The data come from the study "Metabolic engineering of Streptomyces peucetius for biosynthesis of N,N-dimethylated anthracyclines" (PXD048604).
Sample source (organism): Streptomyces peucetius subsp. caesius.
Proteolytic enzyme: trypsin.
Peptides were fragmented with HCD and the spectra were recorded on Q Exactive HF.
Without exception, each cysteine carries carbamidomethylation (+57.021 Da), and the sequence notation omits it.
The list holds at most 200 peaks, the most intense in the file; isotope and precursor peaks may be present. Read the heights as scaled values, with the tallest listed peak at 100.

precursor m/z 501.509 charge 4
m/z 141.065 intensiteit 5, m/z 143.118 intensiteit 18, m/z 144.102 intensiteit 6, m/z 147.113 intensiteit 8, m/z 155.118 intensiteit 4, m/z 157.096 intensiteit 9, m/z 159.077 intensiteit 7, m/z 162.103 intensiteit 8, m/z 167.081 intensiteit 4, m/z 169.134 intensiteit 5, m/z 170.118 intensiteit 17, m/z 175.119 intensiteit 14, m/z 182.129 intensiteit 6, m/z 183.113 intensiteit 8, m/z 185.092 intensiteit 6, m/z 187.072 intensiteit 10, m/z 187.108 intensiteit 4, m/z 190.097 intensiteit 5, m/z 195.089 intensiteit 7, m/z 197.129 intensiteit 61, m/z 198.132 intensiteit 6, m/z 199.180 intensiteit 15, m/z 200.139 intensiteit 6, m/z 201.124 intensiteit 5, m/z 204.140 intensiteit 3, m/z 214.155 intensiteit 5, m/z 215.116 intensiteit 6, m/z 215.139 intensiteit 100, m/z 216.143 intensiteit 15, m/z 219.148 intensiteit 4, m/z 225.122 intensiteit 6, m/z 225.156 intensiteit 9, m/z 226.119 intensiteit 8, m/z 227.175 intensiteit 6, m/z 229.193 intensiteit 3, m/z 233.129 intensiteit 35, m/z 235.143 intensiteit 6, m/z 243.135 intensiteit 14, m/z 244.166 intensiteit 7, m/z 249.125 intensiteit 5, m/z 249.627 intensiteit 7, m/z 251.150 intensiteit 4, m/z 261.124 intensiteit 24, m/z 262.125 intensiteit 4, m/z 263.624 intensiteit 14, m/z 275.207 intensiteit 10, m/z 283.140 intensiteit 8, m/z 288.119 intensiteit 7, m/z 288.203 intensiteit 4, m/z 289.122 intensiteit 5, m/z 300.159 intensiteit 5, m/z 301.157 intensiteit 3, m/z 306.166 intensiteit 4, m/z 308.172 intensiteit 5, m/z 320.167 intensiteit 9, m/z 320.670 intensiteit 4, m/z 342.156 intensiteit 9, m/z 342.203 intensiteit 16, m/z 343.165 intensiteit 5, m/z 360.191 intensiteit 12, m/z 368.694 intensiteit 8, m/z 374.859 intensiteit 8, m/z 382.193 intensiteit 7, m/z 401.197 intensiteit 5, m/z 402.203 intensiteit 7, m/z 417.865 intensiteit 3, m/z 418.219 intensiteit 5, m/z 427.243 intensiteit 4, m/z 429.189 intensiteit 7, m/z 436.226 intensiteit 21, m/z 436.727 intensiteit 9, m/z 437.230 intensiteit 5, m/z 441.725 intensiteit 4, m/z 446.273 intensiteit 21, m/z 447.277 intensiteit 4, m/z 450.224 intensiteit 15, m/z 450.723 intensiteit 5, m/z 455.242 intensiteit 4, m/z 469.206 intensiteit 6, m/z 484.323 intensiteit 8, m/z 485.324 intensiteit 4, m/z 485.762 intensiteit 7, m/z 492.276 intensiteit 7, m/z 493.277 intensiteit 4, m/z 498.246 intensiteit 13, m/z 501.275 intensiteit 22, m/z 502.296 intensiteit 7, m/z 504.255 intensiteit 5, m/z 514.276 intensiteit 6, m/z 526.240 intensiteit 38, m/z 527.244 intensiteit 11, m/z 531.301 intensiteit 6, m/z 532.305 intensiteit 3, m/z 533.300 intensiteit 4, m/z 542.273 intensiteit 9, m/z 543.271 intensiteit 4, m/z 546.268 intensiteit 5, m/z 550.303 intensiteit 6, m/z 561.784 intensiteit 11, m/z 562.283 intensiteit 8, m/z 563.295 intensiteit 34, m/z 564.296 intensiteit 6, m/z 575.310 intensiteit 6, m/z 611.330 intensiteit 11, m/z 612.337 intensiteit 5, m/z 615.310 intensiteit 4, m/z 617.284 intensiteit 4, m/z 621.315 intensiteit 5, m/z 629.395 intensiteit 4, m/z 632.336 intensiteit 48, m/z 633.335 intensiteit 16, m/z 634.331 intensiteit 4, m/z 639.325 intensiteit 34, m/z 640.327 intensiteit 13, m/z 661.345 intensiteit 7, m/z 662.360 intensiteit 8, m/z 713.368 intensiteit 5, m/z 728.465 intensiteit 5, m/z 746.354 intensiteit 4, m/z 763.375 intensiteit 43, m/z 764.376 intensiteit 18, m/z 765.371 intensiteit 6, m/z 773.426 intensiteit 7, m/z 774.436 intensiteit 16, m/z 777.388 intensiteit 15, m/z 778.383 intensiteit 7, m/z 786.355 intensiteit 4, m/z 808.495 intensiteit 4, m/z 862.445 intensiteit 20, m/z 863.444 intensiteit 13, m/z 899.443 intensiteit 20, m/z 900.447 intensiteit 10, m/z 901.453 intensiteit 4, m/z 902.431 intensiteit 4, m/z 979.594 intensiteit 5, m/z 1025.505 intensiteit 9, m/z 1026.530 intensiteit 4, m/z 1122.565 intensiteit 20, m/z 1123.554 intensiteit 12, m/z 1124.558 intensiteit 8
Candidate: EIPSFGHLPYVMGEGNKK
Confidence: 0.99
Elemental formula: C91H139N23O26S
Matched intensity: 40%
Bonds covered: 10 of 17
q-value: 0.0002
Source protein: Glutamate--tRNA ligase (gltX, A0ABY6IC94)
Location: 241-258
Measured neutral mass: 2002.007 Da
What each peak is:
  147.11 y1
  215.14 a2
  216.14 a2 iso1
  225.12 b2-H2O
  243.14 b2
  275.21 y2
  308.17 int GHL
  342.16 int FGH
  360.19 int PYV
  374.86 y10(3+)
  382.19 y7(2+)
  429.19 int SFGH
  446.27 y4
  447.28 y4 iso1
  455.24 int FGHL
  504.26 y9-H2O(2+)
  526.24 int PSFGH
  527.24 int PSFGH iso1
  561.78 y10(2+)
  562.28 y10(2+) iso1
  575.31 y5
  615.31 y6-NH3
  632.34 y6
  633.34 y6 iso1
  639.33 int PSFGHL
  640.33 int PSFGHL iso1
  746.35 y7-NH3
  763.38 y7
  764.38 y7 iso1
  862.45 y8
  863.44 y8 iso1
  1025.51 y9
  1122.57 y10
  1123.55 b10-H2O
  1124.56 b10-H2O iso1